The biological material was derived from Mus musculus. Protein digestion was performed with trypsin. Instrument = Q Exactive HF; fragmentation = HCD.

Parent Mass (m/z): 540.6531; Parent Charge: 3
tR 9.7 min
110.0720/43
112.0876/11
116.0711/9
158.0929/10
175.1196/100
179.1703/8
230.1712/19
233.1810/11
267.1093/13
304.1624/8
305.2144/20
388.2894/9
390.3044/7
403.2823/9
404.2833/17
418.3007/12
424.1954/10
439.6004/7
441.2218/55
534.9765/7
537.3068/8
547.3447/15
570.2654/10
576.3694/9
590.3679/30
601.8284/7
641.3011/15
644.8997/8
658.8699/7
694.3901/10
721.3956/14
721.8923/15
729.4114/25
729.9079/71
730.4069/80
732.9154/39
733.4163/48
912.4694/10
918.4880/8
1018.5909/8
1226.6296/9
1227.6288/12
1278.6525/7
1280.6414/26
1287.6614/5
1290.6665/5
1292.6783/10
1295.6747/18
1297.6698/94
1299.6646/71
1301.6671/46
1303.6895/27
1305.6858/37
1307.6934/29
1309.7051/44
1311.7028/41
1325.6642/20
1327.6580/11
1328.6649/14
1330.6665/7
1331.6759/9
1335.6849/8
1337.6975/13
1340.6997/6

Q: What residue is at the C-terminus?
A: It is arginine (R).

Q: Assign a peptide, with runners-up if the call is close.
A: [+304.2071]-LEK[+304.2071]AEHER
Reliability: 0.99
Other contenders: -

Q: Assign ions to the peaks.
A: immonium H at 110.0720; immonium R-NH3 at 112.0876; y1-NH3 at 158.0929; y1 at 175.1196; y2 at 304.1624; cleaved tag at 305.2144; a1 at 390.3044; b1 at 418.3007; y3-NH3 at 424.1954; y3 at 441.2218; p-NH3+++ at 534.9765; y6++ at 537.3068; b2 at 547.3447; y4 at 570.2654; b5++ at 590.3679; y7++ at 601.8284; y5 at 641.3011

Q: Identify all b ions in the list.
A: b1, b2 and b5.

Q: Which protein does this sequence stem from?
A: Spectrin beta chain, non-erythrocytic 1 (Sptbn1, Q62261), residues 399 to 406; number of other genes with the same peptide: 2.

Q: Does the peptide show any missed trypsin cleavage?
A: Yes, 1; the enzyme did not cut after K3.